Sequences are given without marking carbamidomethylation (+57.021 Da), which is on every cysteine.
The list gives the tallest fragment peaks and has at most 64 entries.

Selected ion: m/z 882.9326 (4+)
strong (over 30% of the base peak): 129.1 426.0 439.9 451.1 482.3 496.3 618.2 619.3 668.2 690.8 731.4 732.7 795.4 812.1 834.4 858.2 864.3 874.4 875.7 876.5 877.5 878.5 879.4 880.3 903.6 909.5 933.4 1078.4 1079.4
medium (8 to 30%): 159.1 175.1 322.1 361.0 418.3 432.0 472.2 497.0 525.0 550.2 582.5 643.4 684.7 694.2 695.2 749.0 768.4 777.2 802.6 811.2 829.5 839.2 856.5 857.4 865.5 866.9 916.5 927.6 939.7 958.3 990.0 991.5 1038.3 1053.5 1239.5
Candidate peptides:
* KKPGAGEPLIGGGTSSYQHDEGSDDENAISLSAIK [high]
Mass error: -0.1 ppm
Share of listed intensity explained: 21%
Protein: Another transcription unit protein (Atu, Q94546)
Annotated peaks: 418.3 is y4 | 618.2 is y6 | 731.4 is y7 | 802.6 is y8 | 916.5 is y9 | 482.3 is b5 | 668.2 is b7 | 439.9 is b9 2+ | 496.3 is b10 2+ | 525.0 is b11 2+ | 933.4 is b19 2+ | 129.1 is y1-H2O or b2 2+

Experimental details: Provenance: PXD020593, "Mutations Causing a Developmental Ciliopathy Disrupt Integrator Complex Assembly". Organisms in this study: Drosophila melanogaster and Homo sapiens. Peptides were generated by digestion with trypsin. The spectra were recorded on Orbitrap Fusion. Expect fragment mass errors of up to 0.5 m/z.